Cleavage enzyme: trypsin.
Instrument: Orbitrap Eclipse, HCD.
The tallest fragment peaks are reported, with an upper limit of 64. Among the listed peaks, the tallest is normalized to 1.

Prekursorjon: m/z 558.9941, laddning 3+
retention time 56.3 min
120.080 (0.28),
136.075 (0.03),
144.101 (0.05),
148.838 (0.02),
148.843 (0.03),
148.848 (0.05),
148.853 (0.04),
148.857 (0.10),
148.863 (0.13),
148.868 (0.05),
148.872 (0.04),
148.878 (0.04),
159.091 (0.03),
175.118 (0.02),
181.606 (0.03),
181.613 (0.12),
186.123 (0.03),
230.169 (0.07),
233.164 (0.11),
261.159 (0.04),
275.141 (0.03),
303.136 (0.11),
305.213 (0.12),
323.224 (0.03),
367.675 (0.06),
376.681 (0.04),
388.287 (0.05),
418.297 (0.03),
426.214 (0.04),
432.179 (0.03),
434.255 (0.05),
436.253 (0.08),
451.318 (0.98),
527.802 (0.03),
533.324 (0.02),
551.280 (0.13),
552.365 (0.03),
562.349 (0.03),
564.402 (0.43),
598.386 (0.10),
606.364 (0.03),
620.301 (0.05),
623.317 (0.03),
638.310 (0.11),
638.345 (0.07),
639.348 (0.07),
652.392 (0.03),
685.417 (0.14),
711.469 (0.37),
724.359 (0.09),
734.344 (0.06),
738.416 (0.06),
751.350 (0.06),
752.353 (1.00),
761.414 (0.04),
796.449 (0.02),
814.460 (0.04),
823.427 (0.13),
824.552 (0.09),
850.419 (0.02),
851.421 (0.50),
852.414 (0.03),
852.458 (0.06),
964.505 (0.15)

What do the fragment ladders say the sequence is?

With m/z 558.9941 and charge 3+, the precursor has a neutral mass of 1673.960 Da.

y series, C-terminal end first, starting from the mass of water plus a proton (19.018):
y1 451.318: +432.300 = K(+304.21)
y2 564.402: +113.084 = L/I
y3 711.469: +147.067 = F
y4 824.552: +113.083 = L/I
The whole peptide (MH+) lies 850.42 above the last y ion, matching residues not identified by this step

b-ion series, N-terminus onward, starting at 1.007 (a proton):
b1 436.253: +435.246 = M with the terminal +304.21
b2 551.280: +115.027 = D
b3 638.310: +87.030 = S
b4 752.353: +114.043 = N
b5 851.421: +99.068 = V
b6 964.505: +113.084 = L/I
(MH+ - H2O) less the final b ion: 692.45 = residues not identified by this step

Spectrum assigned to (tmtpro)-MDSNVLFLK(tmtpro) (calc. 1673.967 Da). Caveat: nothing in these steps tells L from I.

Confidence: firm, 99%
Assigned peaks: 451.32 -> y1, 564.40 -> y2, 711.47 -> y3, 824.55 -> y4, 436.25 -> b1, 551.28 -> b2, 638.31 -> b3, 752.35 -> b4, 851.42 -> b5, 964.51 -> b6, 620.30 -> b3-H2O, 734.34 -> b4-H2O, 724.36 -> a4, 823.43 -> a5, 233.16 -> internal LF-CO, 261.16 -> internal LF, 120.08 -> F immonium, 305.21 -> whole tag